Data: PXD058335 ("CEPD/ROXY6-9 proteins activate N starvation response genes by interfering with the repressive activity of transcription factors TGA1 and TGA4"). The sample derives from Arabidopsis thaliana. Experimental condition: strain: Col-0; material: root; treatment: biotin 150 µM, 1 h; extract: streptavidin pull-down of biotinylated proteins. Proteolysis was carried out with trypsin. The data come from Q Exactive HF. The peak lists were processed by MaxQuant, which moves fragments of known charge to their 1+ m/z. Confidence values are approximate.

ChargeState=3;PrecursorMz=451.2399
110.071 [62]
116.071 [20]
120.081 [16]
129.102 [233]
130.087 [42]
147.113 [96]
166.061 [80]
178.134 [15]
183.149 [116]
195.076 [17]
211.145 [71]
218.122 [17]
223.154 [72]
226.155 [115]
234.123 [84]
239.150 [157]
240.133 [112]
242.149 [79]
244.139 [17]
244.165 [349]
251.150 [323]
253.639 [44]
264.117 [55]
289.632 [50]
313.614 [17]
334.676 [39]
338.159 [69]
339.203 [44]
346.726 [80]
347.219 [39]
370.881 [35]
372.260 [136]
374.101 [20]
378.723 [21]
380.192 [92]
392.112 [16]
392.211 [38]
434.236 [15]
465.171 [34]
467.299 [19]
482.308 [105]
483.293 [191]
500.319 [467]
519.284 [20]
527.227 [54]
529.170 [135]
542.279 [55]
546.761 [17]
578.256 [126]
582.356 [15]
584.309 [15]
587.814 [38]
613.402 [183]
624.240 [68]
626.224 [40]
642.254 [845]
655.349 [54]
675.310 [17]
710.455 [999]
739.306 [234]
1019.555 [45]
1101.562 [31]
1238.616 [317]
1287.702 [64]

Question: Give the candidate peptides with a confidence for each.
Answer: LHEM[+15.9949]DPLQKPK 99%

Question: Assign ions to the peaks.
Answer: imm(H) (110.071) | y1-H2O (129.102) | y1-NH3 (130.087) | y1 (147.113) | internal-PL-CO (183.149) | internal-PL (211.145) | a2 (223.154) | y2-H2O (226.155) | y4-NH3^2 (242.149) | y2 (244.165) | b2 (251.150) | b4^2 (264.117) | internal-PLQ (339.203) | y6-NH3^2 (347.219) | y3 (372.260) | internal-EM[+15.9949]D-H2O (374.101) | b3 (380.192) | internal-EM[+15.9949]D (392.112) | internal-PLQK (467.299) | y4-H2O (482.308) | y4-NH3 (483.293) | y4 (500.319) | b4 (527.227) | internal-HEM[+15.9949]D (529.170) | y9-H2O^2 (542.279) | b5-CH4SO (578.256) | y5 (613.402) | b5-H2O (624.240) | b5 (642.254) | b6-CH4SO (675.310) | y6 (710.455) | b6 (739.306) | y9 (1101.562) | y10 (1238.616)

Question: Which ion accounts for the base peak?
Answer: Assignment for m/z 710.455: y6, i.e. the last 6 residues (PLQKPK), charge 1+.

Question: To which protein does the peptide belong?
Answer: Phenylalanine ammonia-lyase 4 (PAL4, Q9SS45), residues 328 to 338 (shared; other genes: 3).

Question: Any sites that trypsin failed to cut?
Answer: Zero.